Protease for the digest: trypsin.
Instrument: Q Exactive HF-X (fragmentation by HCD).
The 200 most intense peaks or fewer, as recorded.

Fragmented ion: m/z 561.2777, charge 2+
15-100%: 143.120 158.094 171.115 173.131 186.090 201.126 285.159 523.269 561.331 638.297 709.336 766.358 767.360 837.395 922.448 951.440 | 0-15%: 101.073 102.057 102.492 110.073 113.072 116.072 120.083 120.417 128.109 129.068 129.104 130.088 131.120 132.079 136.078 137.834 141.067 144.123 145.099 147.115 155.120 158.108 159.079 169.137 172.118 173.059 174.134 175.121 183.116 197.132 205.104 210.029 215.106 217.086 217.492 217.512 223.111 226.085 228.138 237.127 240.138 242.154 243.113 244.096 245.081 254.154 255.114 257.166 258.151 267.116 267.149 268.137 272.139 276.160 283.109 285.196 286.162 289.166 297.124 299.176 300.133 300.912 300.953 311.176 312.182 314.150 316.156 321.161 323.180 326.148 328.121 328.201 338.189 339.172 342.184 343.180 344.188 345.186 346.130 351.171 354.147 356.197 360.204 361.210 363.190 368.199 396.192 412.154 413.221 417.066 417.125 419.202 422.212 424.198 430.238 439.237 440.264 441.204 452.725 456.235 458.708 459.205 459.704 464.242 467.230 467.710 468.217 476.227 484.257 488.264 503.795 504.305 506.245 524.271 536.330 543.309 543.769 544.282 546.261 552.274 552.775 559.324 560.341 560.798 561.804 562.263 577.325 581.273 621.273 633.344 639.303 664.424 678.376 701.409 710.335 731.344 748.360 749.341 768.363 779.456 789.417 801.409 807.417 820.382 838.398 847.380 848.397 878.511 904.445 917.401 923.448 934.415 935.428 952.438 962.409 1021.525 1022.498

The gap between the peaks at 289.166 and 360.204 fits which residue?
Gap: 71.038 | Match: alanine (A) | Residue mass: 71.037

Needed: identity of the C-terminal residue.
Arginine (R).

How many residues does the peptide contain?
11 residues long.

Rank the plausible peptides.
GLNAGADYANR
Estimated confidence: high

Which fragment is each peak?
int. AG-CO (101.073), int. AG (129.068), immonium Y (136.078), a2 (143.120), a2 isotope (144.123), y1-NH3 (158.094), b2 (171.115), b2 isotope (172.118), y1 (175.121), int. NA (186.090), int. LN (228.138), int. NAG (243.113), int. GAD (244.096), a3 (257.166), b3-H2O (267.149), y2-NH3 (272.139), b3 (285.159), b3 isotope (286.162), y2 (289.166), int. LNA (299.176), int. NAGA (314.150), a4 (328.201), b4-H2O (338.189), b4-NH3 (339.172), y3-NH3 (343.180), b4 (356.197), y3 (360.204), y3 isotope (361.210), b5-NH3 (396.192), b5 (413.221), y8 2+ (419.202), b6-NH3 (467.230), y9-NH3 2+ (467.710), y9 2+ (476.227), b6 (484.257), y4-NH3 (506.245), y4 (523.269), y4 isotope (524.271), p-H2O 2+ (552.274), p-H2O 2+ isotope (552.775), b7-H2O (581.273), y5-NH3 (621.273), y5 (638.297), y5 isotope (639.303), y6 (709.336), y6 isotope (710.335), y7 (766.358), y7 isotope (767.360), y7 2nd isotope (768.363), y8 (837.395), y8 isotope (838.398), y9-NH3 (934.415), y9 (951.440), y9 isotope (952.438)

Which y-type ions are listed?
y1, y2, y3, y4, y5, y6, y7, y8 and y9.

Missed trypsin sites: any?
No missed sites.

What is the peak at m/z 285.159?
Ion b3 is the peak at m/z 285.159: the first 3 residues (GLN), charge 1+.

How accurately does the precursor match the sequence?
The m/z calculates to 561.2703, so the error is +13.1 ppm.